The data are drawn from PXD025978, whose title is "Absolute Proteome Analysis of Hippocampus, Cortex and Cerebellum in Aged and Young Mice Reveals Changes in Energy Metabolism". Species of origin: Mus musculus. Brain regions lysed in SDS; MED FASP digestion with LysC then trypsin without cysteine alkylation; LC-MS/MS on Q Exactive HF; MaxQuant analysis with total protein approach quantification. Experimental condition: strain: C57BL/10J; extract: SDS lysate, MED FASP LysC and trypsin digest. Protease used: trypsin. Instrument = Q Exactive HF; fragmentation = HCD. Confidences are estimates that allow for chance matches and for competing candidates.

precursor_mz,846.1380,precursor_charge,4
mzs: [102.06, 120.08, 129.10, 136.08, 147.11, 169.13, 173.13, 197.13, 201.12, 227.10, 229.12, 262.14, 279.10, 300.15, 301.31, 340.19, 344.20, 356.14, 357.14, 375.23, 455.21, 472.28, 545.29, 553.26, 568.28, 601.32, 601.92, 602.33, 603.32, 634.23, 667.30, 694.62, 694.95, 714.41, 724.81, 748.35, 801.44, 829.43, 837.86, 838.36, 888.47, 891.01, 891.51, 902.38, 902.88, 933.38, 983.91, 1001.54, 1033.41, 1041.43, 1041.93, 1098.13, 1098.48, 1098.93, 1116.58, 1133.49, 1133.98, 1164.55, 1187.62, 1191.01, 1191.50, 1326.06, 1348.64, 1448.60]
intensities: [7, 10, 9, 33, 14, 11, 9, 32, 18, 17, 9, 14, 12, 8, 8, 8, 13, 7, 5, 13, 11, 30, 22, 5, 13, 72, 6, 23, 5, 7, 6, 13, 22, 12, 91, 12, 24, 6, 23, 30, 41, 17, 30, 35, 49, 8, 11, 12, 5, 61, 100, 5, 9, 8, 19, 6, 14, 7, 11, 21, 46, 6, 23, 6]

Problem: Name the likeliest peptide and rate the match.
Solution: DAHRYGMRGMSADPEEYDLADLSSLPEIDK (99%)

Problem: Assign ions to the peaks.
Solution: 102.06 (imm. E), 129.10 (y1-H2O), 136.08 (imm. Y), 147.11 (y1), 173.13 (internal-LS-CO), 201.12 (internal-LS), 227.10 (internal-PE), 229.12 (internal-DL), 262.14 (y2), 279.10 (internal-YD), 300.15 (internal-DLA), 340.19 (internal-LPE), 356.14 (internal-PEE), 375.23 (y3), 455.21 (internal-PEID), 601.32 (y5), 601.92 (b16+++), 634.23 (internal-PEEYD), 667.30 (b12++), 694.62 (b18+++), 694.95 (b18+++ isotope), 714.41 (y6), 724.81 (b13++), 801.44 (y7), 837.86 (b15++), 838.36 (b15++ isotope), 888.47 (y8), 902.38 (b16++), 902.88 (b16++ isotope), 983.91 (b17++), 1001.54 (y9), 1041.43 (b18++), 1041.93 (b18++ isotope), 1116.58 (y10), 1133.49 (b20++), 1133.98 (b20++ isotope), 1187.62 (y11), 1191.01 (b21++), 1191.50 (b21++ isotope), 1326.06 (b24-NH3++), 1448.60 (b13)

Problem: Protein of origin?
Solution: NADPH--cytochrome P450 reductase (Por, P37040), residues 101 to 130.